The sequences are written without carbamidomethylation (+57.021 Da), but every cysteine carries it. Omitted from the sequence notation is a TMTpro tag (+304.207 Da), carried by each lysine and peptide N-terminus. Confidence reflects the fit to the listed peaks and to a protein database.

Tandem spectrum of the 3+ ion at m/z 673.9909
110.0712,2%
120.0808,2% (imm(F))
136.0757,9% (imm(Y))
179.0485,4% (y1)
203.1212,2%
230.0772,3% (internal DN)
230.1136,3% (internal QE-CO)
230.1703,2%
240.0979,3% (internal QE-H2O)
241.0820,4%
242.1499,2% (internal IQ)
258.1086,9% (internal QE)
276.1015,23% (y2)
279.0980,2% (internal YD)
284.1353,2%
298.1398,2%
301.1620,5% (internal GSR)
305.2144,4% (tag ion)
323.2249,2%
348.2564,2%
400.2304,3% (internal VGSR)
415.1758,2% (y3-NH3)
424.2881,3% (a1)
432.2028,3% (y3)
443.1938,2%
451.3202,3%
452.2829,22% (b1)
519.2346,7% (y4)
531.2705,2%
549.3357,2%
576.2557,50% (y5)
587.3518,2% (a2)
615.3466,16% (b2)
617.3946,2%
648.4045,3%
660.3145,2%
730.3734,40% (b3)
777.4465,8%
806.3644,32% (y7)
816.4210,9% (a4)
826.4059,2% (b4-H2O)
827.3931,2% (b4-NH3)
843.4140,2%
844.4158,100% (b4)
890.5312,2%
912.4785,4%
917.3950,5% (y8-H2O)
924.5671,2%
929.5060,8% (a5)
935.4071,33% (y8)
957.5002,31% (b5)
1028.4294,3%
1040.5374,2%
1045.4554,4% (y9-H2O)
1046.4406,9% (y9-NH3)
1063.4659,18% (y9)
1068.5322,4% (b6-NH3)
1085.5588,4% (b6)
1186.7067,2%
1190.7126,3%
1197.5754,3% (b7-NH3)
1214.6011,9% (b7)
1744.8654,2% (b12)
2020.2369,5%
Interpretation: FYDNIQEMVGSRPC [secure, 99%]
PTMs: only the fixed ones | Molecular formula: C81[13C]7H135N21[15N]2O27S2 | Mass error: -0.3 ppm | Explained intensity: 88% | Bond coverage: 12 of 13 | Protein: Sodium- and chloride-dependent GABA transporter 1 (Slc6a1, P23978) | Protein's organism: Rattus norvegicus | Peptide ends: one end was not made by the enzyme | Order taken from the database: M8-V9

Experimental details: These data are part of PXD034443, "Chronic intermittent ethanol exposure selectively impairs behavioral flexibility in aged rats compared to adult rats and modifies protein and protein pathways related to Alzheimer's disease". This one is from Rattus norvegicus. Conditions of this sample: material: hippocampus; time: aged (70 weeks old at start); tmt mix: ethanol gavage and water gavage rats; fraction: 4. Enzymatic digestion was performed using trypsin. Instrument used: Q Exactive HF.